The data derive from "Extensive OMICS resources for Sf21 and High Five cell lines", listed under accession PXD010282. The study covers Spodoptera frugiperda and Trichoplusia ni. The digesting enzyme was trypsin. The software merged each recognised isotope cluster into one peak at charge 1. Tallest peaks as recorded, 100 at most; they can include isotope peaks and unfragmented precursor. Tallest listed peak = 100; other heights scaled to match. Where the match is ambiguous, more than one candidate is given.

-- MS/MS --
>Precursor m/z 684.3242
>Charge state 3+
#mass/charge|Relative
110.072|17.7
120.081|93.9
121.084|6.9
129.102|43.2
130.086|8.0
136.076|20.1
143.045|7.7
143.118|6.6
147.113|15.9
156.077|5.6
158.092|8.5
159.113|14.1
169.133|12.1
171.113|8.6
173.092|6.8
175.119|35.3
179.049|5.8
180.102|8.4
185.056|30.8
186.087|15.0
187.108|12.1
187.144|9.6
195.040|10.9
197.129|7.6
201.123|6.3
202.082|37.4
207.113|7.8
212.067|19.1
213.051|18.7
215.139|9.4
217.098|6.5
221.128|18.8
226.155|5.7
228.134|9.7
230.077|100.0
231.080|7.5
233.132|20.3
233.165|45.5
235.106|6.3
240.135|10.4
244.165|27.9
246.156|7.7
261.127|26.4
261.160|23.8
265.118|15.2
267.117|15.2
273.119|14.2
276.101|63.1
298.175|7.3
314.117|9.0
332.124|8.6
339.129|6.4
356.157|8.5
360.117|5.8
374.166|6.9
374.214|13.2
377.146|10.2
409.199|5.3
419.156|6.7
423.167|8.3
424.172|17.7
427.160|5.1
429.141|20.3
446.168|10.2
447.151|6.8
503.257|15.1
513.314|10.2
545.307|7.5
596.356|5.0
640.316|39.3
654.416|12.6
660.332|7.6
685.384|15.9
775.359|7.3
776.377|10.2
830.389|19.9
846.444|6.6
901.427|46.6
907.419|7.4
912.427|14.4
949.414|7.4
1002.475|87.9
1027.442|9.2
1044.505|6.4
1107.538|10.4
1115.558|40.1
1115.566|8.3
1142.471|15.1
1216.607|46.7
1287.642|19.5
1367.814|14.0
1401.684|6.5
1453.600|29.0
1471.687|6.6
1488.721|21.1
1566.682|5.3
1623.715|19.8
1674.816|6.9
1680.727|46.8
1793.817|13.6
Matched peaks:
mz,ion
175.119,y(1)
246.156,y(2)
374.214,y(3)
503.257,y(4)
640.316,y(5)
830.389,y(6)
901.427,y(7)
1002.475,y(8)
1115.558,y(9)
1216.607,y(10)
1287.642,y(11)
1401.684,y(12)
1488.721,y(13)
1674.816,y(15)
230.077,b(2)
377.146,b(3)
158.092,y(1)-NH3
1471.687,y(13)-NH3
212.067,b(2)-H2O
213.051,b(2)-NH3
360.117,b(3)-NH3
446.168,b(4)-H2O
447.151,b(4)-NH3
202.082,a(2)
159.113,internal-SV-CO
173.092,internal-AT
186.087,internal-NA
187.108,internal-SV
187.144,internal-TL-CO
197.129,internal-TL-H2O
207.113,internal-FS-CO
215.139,internal-TL
217.098,internal-FS-H2O
235.106,internal-FS
273.119,internal-SNA
374.166,internal-SNAT
110.072,imm(H)
120.081,imm(F)
121.084,imm(F) 13C
231.080,b(2) 13C
Assignment: DNFSVSNATLTAW(kyn)HEQAR
P(correct): 90%
Precursor mass error: +0.2 ppm | Matched intensity: 50% | Protein: Atlastin-like (LOC118270409, A0A9R0DWA5) | Protein positions: 361-378 | Organism: Spodoptera frugiperda